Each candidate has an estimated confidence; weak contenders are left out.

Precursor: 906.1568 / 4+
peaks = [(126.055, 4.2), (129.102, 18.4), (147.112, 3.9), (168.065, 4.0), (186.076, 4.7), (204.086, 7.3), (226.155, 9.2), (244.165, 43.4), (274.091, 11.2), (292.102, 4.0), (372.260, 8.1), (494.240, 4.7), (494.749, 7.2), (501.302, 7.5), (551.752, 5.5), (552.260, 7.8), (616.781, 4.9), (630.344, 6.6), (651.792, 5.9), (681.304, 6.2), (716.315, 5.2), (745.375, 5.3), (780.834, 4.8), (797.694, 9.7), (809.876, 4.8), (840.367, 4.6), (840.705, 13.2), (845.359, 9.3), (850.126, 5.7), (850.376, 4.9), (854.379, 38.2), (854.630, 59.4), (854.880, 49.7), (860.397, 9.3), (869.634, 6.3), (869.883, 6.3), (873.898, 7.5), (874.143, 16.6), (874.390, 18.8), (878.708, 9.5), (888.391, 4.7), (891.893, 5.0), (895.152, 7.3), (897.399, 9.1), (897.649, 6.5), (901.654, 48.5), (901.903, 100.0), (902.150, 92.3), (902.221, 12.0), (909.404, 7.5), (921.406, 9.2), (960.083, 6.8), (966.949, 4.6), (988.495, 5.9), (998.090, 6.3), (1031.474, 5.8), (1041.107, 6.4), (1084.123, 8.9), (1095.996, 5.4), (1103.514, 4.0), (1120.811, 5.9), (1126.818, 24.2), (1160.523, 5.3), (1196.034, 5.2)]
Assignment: EREKEISDDEAEEEKGEKEEEDKDDEEKPK (firm)
Calculated mass: 3620.5973 Da
Precursor mass error: +0.2 ppm
Explained intensity: 69%
Bonds covered: 22 of 29
Protein match: Heat shock protein HSP 90-beta (HSP90AB1, P08238)
Residues: 220-249
Neutral mass: 3620.598 Da
Order not shown by the fragments: R2-D8, K18-E19
Assignments: 901.903 parent-NH3⁴⁺, 902.150 parent-NH3⁴⁺ 13C, 901.654 parent-H2O⁴⁺, 244.165 y(2), 1126.818 b(28)³⁺, 874.390 y(14)²⁺, 129.102 y(1)-H2O, 874.143 y(29)⁴⁺ 13C, 840.705 y(21)³⁺, 797.694 y(20)³⁺, 878.708 b(22)³⁺, 845.359 b(14)²⁺, 860.397 y(7), 226.155 y(2)-H2O, 921.406 b(23)³⁺, 1084.123 b(27)³⁺, 372.260 y(3), 552.260 y(9)²⁺, 501.302 y(4), 873.898 y(29)⁴⁺, 909.404 b(15)²⁺, 494.749 y(8)²⁺, 630.344 y(5), 1041.107 b(26)³⁺, 998.090 b(25)³⁺, 681.304 y(11)²⁺, 988.495 y(8), 651.792 b(11)²⁺, 1031.474 y(17)²⁺, 551.752 b(9)²⁺, 1095.996 y(18)²⁺, 745.375 y(6), 1160.523 y(19)²⁺, 716.315 b(12)²⁺, 1196.034 y(20)²⁺, 616.781 y(10)²⁺, 780.834 b(13)²⁺, 809.876 y(13)²⁺, 494.240 b(8)²⁺, 966.949 y(16)²⁺, 840.367 b(21)³⁺, 1103.514 y(9), 147.112 y(1)

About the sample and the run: Derived from Homo sapiens. Experimental condition: method: strong cation exchange fractionation; extract: strong cation exchange peptide fraction; fraction: SCX fraction 4. The proteins underwent trypsin digestion. Precursors were fragmented using HCD.